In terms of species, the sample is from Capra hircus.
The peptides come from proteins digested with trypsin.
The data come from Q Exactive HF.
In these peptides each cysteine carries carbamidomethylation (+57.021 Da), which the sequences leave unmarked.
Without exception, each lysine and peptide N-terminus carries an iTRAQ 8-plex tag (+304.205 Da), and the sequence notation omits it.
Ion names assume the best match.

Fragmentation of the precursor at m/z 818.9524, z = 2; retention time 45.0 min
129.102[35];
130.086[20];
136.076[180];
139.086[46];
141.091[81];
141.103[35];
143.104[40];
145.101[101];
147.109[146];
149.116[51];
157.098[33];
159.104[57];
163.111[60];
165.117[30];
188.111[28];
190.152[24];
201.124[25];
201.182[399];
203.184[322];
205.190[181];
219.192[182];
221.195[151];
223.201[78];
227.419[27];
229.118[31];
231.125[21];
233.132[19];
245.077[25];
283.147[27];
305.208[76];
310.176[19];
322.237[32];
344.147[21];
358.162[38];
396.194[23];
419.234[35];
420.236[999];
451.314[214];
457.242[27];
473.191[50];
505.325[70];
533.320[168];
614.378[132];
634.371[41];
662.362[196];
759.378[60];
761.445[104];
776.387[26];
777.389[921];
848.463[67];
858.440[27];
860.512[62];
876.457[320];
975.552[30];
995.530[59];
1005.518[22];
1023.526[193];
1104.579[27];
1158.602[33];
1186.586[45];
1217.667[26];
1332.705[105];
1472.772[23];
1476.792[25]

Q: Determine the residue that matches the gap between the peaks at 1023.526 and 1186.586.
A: The two peaks differ by 163.060; this matches tyrosine (Y), residue mass 163.063.

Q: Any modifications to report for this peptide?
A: Modifications to report: none.

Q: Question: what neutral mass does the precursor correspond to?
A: Taking the proton mass 1.00728 off the m/z and then multiplying by 2 gives 1635.890 Da.

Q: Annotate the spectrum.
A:
| m/z | ion |
|---|---|
| 420.236 | b1 |
| 777.389 | b4 |
| 876.457 | b5 |
| 451.314 | y1 |
| 662.362 | b3 |
| 1023.526 | b6 |
| 136.076 | imm(Y) |
| 533.320 | b2 |
| 614.378 | y2 |
| 761.445 | y3 |
| 305.208 | cleaved tag |
| 505.325 | a2 |
| 848.463 | a5 |
| 860.512 | y4 |
| 759.378 | b4-H2O |
| 995.530 | a6 |
| 1186.586 | b7 |
| 634.371 | a3 |
| 358.162 | int IED |
| 1104.579 | y6 |
| 858.440 | b5-H2O |
| 1217.667 | y7 |
| 245.077 | int ED |
| 1005.518 | b6-H2O |

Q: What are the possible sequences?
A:
#1 DIEDVFYK | confident

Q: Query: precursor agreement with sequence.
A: The m/z calculates to 818.9558, so the error is -4.1 ppm.

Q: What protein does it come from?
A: Serine/arginine-rich splicing factor 1 (SRSF1, A0A452E5C9), residues 31 to 38 (shared; other genes: 1).

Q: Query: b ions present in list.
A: b1, b2, b3, b4, b5, b6 and b7.